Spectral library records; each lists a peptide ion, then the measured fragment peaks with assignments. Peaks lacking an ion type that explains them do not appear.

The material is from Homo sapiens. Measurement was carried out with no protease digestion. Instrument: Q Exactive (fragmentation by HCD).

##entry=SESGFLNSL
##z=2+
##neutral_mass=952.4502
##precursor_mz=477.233
86.097 ... 100 = imm L/I
87.056 ... 11 = imm N
120.081 ... 21 = imm F
132.102 ... 51 = y1
189.087 ... 55 = a2
201.125 ... 8 = y2-H2O
217.082 ... 46 = b2
219.134 ... 38 = y2
292.129 ... 21 = int. SGF
304.113 ... 4 = b3
315.166 ... 16 = y3-H2O
316.147 ... 5 = y3-NH3
333.176 ... 4 = y3
343.124 ... 5 = b4-H2O
405.213 ... 8 = int. SGFL
429.239 ... 4 = y4-NH3
480.207 ... 6 = a5
490.194 ... 11 = b5-H2O
508.204 ... 10 = b5
603.277 ... 8 = b6-H2O
621.287 ... 5 = b6
719.375 ... 5 = y7-H2O
720.362 ... 4 = y7-NH3
//
Est. probability: 99%

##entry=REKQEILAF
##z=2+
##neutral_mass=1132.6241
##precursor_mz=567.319
84.045 ... 11 = imm E-H2O
84.081 ... 8 = imm K-NH3
86.097 ... 100 = imm L/I
102.055 ... 24 = imm E
120.081 ... 19 = imm F
166.086 ... 26 = y1
237.123 ... 26 = y2
392.719 ... 30 = b6²⁺
449.261 ... 18 = b7²⁺
484.778 ... 14 = b8²⁺
671.346 ... 17 = b5
756.435 ... 7 = a6
784.431 ... 32 = b6
897.518 ... 25 = b7
968.557 ... 9 = b8
//
Est. probability: 99%

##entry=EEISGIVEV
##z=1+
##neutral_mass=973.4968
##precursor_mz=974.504
72.082 ... 6 = imm V
86.097 ... 29 = imm L/I
201.123 ... 8 = int. IS
229.118 ... 43 = y2-H2O
240.134 ... 6 = int. ISG-H2O
247.129 ... 13 = y2
258.145 ... 36 = int. ISG
259.092 ... 38 = b2
270.181 ... 10 = int. GIV
346.196 ... 18 = y3
357.213 ... 36 = int. SGIV
371.229 ... 15 = int. ISGI
372.176 ... 34 = b3
387.188 ... 24 = int. EISG
399.224 ... 13 = int. GIVE
441.193 ... 13 = b4-H2O
459.209 ... 9 = b4
488.236 ... 13 = a5
498.220 ... 67 = b5-H2O
516.231 ... 100 = b5
601.319 ... 67 = a6
603.337 ... 12 = y6
611.304 ... 46 = b6-H2O
629.314 ... 85 = b6
700.388 ... 17 = a7
710.372 ... 16 = b7-H2O
728.381 ... 37 = b7
857.423 ... 17 = b8
//
Est. probability: 99%

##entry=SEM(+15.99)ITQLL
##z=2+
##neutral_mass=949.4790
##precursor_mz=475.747
74.061 ... 2 = imm T
84.045 ... 6 = imm E-H2O
86.097 ... 100 = imm L/I
101.071 ... 7 = imm Q
132.102 ... 45 = y1
189.087 ... 2 = a2
212.103 ... 2 = int. TQ-H2O
217.081 ... 3 = b2
230.113 ... 3 = int. TQ
233.131 ... 2 = int. M(+15.99)I-CO
242.150 ... 1 = int. QL
245.186 ... 8 = y2
261.127 ... 2 = int. M(+15.99)I
343.198 ... 1 = int. ITQ
344.164 ... 2 = int. M(+15.99)IT-H2O
362.173 ... 1 = int. M(+15.99)IT
364.117 ... 10 = b3
490.233 ... 2 = int. M(+15.99)ITQ
560.238 ... 7 = b5-H2O
578.248 ... 5 = b5
688.295 ... 5 = b6-H2O
706.307 ... 5 = b6
755.389 ... 2 = b7-CH4SO
801.379 ... 1 = b7-H2O
819.394 ... 2 = b7
//
Est. probability: 98%